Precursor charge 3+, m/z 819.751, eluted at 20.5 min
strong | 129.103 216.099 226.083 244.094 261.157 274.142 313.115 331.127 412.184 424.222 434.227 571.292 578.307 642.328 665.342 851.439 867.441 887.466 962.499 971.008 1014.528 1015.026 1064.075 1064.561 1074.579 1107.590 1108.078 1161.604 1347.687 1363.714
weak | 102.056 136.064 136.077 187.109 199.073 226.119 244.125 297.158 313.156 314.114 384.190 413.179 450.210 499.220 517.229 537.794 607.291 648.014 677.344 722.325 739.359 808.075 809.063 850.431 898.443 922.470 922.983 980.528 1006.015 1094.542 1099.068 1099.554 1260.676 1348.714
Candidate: NESVSPAGSHKPNTAIPQAFYNK
Confidence: 99%
Share of listed intensity explained: 71%; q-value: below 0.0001; Protein match: Tryptophan synthase beta chain (trpB, A0A4P6HJQ9); Position in protein: 101-123
Labelled peaks: 102.056 [imm(E)], 129.103 [y1-18], 136.077 [imm(Y)], 187.109 [internal SV], 216.099 [a2], 226.083 [b2-18], 226.119 [internal PQ], 244.094 [b2], 261.157 [y2], 274.142 [internal SVS], 297.158 [internal PQA], 313.115 [b3-18], 313.156 [y5-17(2+)], 331.127 [b3], 384.190 [internal PNTA], 412.184 [b4-18], 424.222 [y3], 434.227 [y7(2+)], 450.210 [internal PAGSH], 499.220 [b5-18], 517.229 [b5], 571.292 [y4], 578.307 [internal PAGSHK], 607.291 [internal PQAFY], 642.328 [y5], 739.359 [b15(2+)], 867.441 [y7], 962.499 [y18-17(2+)], 971.008 [y18(2+)], 980.528 [y8], 1006.015 [y19-17(2+)], 1014.528 [y19(2+)], 1015.026 [y19(2+) iso1], 1099.068 [y21-17(2+)], 1363.714 [y12]

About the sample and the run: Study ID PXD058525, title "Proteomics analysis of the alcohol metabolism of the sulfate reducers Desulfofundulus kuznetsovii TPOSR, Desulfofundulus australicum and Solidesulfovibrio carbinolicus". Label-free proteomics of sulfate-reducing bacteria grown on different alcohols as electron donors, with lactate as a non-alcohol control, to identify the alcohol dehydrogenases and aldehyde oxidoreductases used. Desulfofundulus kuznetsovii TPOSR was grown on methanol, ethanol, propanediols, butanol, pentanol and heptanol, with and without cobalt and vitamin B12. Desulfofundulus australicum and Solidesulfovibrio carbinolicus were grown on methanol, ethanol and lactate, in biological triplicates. Recorded for this sample: material: cells; genotype: wild type; treatment: electron donor: methanol; dose: 20 mM; medium: sulfate basal medium with cobalt and vitamin B12; time: mid-exponential phase. The protease here was trypsin. The instrument was Orbitrap Exploris 480, and the fragmentation method was HCD.